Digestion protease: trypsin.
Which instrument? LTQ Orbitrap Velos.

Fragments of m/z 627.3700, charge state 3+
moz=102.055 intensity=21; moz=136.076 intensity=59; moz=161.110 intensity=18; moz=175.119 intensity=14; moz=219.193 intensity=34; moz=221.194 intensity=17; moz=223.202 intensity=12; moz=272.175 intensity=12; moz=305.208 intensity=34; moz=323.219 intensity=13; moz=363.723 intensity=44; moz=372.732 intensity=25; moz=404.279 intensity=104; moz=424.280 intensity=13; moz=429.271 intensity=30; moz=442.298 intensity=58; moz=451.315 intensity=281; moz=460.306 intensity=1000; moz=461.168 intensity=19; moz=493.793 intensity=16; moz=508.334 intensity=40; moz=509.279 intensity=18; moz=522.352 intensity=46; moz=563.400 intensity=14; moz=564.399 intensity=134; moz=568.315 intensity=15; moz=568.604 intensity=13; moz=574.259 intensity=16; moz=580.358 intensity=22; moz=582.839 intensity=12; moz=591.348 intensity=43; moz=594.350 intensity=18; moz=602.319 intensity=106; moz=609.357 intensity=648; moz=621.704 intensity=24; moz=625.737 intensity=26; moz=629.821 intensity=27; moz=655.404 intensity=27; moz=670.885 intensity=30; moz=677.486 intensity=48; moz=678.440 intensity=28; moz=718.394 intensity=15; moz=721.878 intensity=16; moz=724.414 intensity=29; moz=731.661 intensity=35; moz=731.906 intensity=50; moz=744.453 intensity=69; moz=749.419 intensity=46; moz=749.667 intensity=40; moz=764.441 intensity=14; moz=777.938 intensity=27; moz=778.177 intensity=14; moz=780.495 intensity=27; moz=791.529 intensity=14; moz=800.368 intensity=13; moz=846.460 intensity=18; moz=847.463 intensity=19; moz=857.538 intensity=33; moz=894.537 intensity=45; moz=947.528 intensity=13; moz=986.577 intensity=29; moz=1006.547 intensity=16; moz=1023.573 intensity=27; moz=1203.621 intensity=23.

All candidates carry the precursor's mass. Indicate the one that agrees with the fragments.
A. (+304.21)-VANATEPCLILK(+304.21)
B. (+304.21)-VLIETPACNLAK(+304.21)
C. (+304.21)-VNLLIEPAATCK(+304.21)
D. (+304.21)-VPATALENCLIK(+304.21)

D. Series b and y, matched ions: 5 for A, 3 for B, 2 for C and 11 for D.

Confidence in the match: confident, 99%
Marked peaks:
y1 451.315
y2 564.399
y3 677.486
y4 780.495
y5 894.537
y6 1023.573
b1 404.279
b5 744.453
b6 857.538
b7 986.577
b9 1203.621
y6-NH3 1006.547
b4-H2O 655.404
precursor-NH3³⁺ 621.704
imm(E) 102.055